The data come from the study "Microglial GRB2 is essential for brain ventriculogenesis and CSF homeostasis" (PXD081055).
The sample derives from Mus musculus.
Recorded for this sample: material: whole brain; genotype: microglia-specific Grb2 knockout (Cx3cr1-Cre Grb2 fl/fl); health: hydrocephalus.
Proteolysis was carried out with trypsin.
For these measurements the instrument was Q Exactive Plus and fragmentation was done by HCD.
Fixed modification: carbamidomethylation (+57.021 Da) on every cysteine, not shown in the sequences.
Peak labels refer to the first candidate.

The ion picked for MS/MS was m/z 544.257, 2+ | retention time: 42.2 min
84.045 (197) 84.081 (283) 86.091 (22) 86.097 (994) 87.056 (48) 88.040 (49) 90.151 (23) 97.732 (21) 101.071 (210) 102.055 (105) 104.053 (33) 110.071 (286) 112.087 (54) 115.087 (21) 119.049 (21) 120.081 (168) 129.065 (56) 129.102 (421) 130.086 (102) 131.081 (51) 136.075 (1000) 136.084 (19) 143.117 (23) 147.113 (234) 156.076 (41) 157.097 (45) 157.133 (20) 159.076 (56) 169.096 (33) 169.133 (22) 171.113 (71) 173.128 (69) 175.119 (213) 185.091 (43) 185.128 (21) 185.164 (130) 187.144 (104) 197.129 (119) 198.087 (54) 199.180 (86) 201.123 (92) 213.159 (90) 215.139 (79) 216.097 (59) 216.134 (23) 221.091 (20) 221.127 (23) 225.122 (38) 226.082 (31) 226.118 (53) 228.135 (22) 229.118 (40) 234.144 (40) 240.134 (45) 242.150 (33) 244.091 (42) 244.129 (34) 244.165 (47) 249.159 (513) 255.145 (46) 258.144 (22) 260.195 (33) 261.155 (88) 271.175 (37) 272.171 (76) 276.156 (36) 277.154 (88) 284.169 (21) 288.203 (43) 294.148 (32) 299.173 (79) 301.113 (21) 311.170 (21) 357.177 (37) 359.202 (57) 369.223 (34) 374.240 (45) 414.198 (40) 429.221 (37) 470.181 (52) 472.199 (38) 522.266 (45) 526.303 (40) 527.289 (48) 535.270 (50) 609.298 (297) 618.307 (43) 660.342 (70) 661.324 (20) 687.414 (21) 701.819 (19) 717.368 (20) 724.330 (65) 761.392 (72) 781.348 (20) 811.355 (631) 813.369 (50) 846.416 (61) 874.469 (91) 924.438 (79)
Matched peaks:
- y1 +R, 175.119
- y2 +P, 272.171
- y3 +S, 359.202
- y4 +Y, 522.266
- y5 +S, 609.298
- y6 +D, 724.330
- y7 +S, 811.355
- y8 +L, 924.438
- b2 +YL, 277.154
- y2-NH3, 255.145
- a2, 249.159
- internal SP-CO, 157.097
- internal LS-CO, 173.128
- internal SP, 185.091
- internal LS, 201.123
- imm(L/I), 86.097
- imm(D), 88.040
- imm(R-NH3), 112.087
- imm(Y), 136.075
Proposed peptides:
* YLSDSYSPR, probability 99%
Calculated monoisotopic mass: 1086.4982 Da
Explained intensity: 46%
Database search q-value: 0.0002
Taxon: Mus musculus
Residues the ladder does not order: none